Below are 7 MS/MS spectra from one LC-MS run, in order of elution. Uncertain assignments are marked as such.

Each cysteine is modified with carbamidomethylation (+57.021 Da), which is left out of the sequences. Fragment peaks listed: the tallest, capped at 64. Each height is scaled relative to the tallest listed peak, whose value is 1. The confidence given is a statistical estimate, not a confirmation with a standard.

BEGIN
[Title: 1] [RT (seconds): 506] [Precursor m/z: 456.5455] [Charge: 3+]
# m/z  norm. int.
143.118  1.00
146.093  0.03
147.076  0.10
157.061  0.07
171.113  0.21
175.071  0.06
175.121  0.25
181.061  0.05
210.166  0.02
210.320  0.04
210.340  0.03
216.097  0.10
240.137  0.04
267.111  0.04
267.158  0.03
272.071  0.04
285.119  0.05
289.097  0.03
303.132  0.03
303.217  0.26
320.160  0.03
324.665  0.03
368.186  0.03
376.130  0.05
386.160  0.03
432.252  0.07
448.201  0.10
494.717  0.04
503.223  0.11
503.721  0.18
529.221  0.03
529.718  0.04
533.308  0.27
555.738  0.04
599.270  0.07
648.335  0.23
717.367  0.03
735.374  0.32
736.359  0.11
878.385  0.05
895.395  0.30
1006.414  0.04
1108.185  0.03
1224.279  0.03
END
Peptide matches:
* GLSSQCSN[Deamidated]TEKR | very high, 99%
Formula: C52H90N18O23S
Marked peaks: 143.118 [a2]; 735.374 [y6]; 895.395 [y7]; 533.308 [y4]; 303.217 [y2]; 175.121 [y1]; 648.335 [y5]; 171.113 [b2]; 503.721 [y8-NH3 2+]; 503.223 [y8-H2O 2+]; 147.076 [internal SS-CO]; 216.097 [internal SQ]; 448.201 [y7 2+]; 599.270 [y10 2+]; 432.252 [y3]; 157.061 [internal SS-H2O]; 175.071 [internal SS]; 285.119 [internal SSQ-H2O]; 376.130 [internal SQC]; 878.385 [y7-NH3]; 1006.414 [y8-NH3]; 555.738 [y9 2+]; 240.137 [b3-H2O]; 324.665 [y5 2+]; 289.097 [internal QC]; 368.186 [y6 2+]; 267.158 [y4 2+]; 303.132 [internal SSQ]

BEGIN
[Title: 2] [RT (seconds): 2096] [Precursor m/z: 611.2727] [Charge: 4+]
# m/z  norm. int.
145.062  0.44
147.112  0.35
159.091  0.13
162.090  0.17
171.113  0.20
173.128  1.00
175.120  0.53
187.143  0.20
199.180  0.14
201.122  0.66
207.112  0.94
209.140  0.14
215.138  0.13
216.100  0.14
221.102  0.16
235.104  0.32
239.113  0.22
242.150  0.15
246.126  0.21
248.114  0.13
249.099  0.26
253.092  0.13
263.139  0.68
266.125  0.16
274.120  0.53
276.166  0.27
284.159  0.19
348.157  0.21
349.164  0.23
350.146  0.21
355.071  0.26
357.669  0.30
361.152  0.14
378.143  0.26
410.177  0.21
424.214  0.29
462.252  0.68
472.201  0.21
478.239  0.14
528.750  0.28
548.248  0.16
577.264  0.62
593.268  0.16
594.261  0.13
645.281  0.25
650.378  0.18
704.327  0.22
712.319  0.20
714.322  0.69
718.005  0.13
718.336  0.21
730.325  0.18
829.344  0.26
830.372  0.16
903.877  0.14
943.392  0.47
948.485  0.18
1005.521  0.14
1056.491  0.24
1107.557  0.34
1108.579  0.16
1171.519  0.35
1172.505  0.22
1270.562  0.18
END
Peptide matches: unassigned

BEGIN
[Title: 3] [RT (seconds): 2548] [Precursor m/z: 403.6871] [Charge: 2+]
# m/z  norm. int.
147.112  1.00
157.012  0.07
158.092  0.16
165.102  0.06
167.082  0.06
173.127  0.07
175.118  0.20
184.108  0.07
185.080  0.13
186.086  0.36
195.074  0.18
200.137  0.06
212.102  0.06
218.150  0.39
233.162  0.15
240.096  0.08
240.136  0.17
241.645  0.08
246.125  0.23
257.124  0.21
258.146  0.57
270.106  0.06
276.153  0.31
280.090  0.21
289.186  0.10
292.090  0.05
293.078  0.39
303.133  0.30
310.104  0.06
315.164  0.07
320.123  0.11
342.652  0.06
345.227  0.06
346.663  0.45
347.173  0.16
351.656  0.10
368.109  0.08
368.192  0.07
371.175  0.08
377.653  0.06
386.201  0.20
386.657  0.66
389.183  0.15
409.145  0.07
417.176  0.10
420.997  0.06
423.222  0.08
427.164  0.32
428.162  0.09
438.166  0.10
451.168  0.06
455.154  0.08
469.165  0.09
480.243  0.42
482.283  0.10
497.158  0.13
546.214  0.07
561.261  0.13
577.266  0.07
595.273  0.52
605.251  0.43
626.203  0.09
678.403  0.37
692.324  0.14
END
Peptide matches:
* NPDGFEK | very high, 99%
Formula: C35H51N9O13
Marked peaks: 147.112 [y1]; 258.146 [y2-H2O]; 595.273 [y5]; 346.663 [y6 2+]; 480.243 [y4]; 276.153 [y2]; 195.074 [b2-NH3]; 692.324 [y6]; 320.123 [internal DGF]; 417.176 [internal PDGF]; 423.222 [y3]; 577.266 [y5-H2O]; 184.108 [a2]; 546.214 [internal PDGFE]; 270.106 [internal PDG]; 212.102 [b2]; 310.104 [b3-NH3]

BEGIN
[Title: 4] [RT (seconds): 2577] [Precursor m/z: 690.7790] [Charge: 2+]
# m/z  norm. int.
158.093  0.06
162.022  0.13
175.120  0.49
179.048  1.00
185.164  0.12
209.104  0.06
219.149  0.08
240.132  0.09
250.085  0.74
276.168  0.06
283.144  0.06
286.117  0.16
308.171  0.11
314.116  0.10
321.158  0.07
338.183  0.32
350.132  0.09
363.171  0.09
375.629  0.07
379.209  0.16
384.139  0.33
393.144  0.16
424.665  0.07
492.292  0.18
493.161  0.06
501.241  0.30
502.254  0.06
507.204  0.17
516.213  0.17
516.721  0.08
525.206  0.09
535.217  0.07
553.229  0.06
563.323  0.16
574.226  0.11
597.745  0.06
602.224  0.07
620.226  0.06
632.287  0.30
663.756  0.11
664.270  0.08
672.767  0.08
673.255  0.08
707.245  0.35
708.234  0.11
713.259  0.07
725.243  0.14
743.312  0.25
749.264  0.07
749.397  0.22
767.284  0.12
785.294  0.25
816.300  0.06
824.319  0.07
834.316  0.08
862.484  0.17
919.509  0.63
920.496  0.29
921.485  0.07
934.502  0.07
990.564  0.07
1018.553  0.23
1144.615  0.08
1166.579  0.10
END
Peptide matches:
* GEYFVEMYYR with an aluminium ion in place of three protons (+23.958 Da); the site is not settled | high, 90%
Marked peaks: 175.120 [y1]; 384.139 [y5-H2O 2+]; 338.183 [y2]; 501.241 [y3]; 632.287 [y4]; 785.294 [y5]; 507.204 [y7-H2O 2+]; 516.213 [y7 2+]; 393.144 [y5 2+]; 767.284 [y5-H2O]; 350.132 [b3]; 321.158 [y2-NH3]; 749.264 [b6]; 158.093 [y1-NH3]; 597.745 [y8 2+]

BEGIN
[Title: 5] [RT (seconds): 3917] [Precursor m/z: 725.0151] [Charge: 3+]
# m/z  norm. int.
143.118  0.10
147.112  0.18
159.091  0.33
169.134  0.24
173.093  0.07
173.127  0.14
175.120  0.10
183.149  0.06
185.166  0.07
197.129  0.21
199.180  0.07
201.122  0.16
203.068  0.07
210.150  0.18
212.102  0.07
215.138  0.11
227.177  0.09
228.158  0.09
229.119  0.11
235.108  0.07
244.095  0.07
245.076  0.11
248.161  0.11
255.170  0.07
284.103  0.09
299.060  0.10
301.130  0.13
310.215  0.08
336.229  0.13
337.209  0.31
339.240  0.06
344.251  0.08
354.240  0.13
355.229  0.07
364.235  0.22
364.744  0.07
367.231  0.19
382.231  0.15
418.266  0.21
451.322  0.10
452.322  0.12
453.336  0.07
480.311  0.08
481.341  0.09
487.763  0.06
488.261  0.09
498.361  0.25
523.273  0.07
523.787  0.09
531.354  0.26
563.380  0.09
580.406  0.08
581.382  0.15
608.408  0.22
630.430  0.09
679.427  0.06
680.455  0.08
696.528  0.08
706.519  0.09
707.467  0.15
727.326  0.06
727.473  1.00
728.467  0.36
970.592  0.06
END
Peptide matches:
* WNYGFSCSSDELPVLGLTK | high, 90%
Formula: C98H145N23O31S
Marked peaks: 727.473 [y7]; 159.091 [Imm-W]; 531.354 [y5]; 364.235 [y7 2+]; 418.266 [y4]; 367.231 [internal PVLG]; 147.112 [y1]; 201.122 [y4-NH3 2+]; 301.130 [b2]; 248.161 [y2]; 284.103 [b2-NH3]; 630.430 [y6]; 310.215 [internal LPV]; 355.229 [y7-H2O 2+]

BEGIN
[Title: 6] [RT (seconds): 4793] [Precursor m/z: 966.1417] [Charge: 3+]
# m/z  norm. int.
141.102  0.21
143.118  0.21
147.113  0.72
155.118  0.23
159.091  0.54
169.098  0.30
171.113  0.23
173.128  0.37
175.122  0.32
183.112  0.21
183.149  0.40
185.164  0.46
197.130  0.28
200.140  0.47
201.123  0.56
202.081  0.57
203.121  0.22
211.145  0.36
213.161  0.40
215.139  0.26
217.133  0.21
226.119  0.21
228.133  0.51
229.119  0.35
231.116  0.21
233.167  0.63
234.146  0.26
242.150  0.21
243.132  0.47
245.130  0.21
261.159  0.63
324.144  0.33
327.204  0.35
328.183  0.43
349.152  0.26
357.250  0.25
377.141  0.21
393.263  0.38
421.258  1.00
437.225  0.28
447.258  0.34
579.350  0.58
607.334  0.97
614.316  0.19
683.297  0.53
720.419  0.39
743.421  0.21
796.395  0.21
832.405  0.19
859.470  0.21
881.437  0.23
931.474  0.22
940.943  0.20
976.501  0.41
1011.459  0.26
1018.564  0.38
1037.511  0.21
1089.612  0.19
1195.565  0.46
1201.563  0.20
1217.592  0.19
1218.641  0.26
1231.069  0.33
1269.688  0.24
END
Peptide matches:
* IFVSVTNEHLIDMDHEASFFGAFLVG selected as M+1 | low, 60%
Marked peaks: 261.159 [b2]; 233.167 [a2]; 1195.565 [b21 2+]; 447.258 [b4]; 1231.069 [b22 2+]; 1011.459 [b18-NH3 2+]; 940.943 [b16 2+]

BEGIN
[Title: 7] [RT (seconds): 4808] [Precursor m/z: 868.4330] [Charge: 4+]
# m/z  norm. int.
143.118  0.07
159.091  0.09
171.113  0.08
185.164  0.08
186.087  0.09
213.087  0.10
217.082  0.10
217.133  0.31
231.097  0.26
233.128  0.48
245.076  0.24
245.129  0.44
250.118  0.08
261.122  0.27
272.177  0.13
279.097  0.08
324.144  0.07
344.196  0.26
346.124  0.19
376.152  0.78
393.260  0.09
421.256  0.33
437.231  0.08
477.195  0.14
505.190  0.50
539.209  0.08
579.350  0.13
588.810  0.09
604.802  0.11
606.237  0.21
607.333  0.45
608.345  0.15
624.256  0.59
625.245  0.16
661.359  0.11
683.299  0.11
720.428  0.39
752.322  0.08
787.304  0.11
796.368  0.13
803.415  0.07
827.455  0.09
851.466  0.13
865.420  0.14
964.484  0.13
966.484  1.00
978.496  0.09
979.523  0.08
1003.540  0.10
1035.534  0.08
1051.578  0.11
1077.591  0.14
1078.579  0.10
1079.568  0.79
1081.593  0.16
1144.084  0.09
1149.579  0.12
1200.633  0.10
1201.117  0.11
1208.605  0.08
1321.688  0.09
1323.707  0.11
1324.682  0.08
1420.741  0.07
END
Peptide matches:
* AVIHWIMDIPFVLSANLHGGDLVANYPYDET | high, 90%
Formula: C161H236N38O46S
Marked peaks: 966.484 [b8]; 1079.568 [b9]; 376.152 [internal PYD]; 624.256 [y5]; 505.190 [internal PYDE]; 233.128 [internal YP-CO]; 607.333 [b5]; 245.129 [internal PF]; 720.428 [b6]; 421.256 [b4]; 217.133 [internal PF-CO]; 261.122 [internal YP]; 231.097 [y2-H2O]; 344.196 [internal PFV]; 245.076 [internal DE]; 606.237 [y5-H2O]; 346.124 [y3-H2O]; 1077.591 [b20-H2O 2+]; 851.466 [b7]; 1323.707 [b11]; 1051.578 [a9]; 787.304 [y6]; 217.082 [internal DE-CO]; 1200.633 [b22 2+]; 1144.084 [b21 2+]; 186.087 [internal AN]; 393.260 [a4]; 159.091 [Imm-W]; 588.810 [b10 2+]; 437.231 [internal IHW]; 171.113 [b2]; 279.097 [internal YD]; 324.144 [internal HW]; 143.118 [a2]

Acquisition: The sample is from Homo sapiens. Sample details: material: seminal plasma; clinical group: healthy normozoospermic fertile. The proteins underwent trypsin digestion. The instrument in this experiment was Q Exactive HF.